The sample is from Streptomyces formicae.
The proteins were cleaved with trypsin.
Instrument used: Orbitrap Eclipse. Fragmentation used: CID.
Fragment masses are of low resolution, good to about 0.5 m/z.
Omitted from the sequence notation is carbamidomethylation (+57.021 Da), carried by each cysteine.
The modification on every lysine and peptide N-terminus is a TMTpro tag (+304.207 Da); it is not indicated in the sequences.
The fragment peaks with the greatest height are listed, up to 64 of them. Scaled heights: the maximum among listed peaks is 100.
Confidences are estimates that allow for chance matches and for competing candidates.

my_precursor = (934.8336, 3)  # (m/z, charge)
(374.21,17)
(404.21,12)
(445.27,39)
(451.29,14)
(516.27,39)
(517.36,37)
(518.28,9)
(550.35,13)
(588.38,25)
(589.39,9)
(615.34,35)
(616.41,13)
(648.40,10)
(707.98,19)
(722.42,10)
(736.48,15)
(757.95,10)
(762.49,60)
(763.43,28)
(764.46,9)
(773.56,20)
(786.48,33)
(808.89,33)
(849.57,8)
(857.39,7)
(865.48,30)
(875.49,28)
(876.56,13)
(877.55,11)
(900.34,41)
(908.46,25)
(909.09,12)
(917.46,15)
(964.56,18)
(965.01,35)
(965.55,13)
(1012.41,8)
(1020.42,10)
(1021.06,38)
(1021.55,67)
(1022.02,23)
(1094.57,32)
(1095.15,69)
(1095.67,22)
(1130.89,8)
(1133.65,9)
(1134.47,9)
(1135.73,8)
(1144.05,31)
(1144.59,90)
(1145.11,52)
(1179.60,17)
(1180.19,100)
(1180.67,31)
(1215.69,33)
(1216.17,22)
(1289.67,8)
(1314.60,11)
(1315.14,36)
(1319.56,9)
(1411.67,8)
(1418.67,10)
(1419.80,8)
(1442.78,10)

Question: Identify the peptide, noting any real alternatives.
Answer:
#1 VLAPTPDDSLEAGDELLFVAAQAR - 0.99

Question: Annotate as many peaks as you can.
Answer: 374.21 is y_3 +QAR, 445.27 is y_4 +A, 516.27 is y_5 +A, 615.34 is y_6 +V, 762.49 is y_7 +F, 875.49 is y_8 +L, 1289.67 is y_12, 404.21 is b_1 +V, 588.38 is b_3 +LA, 786.48 is b_5 +PT, 1442.78 is b_11, 964.56 is b_16++, 1021.06 is b_17++ +L, 1094.57 is b_18++ +F, 1144.59 is b_19++ +V, 1179.60 is b_20++ +A, 1315.14 is b_23++ +AQA, 857.39 is y_8-H2O, 736.48 is y_14-H2O++, 865.48 is b_6-H2O, 589.39 is b_3 iso1, 616.41 is y_6 iso1, 763.43 is y_7 iso1, 876.56 is y_8 iso1

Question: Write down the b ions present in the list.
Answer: b1, b3, b5, b11, b16, b17, b18, b19, b20 and b23.

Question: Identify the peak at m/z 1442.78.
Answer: The ion observed at m/z 1442.78 is b_11. It represents the first 11 residues (VLAPTPDDSLE), charge 1+.

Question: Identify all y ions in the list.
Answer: y3, y4, y5, y6, y7, y8 and y12.

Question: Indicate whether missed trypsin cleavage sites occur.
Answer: No.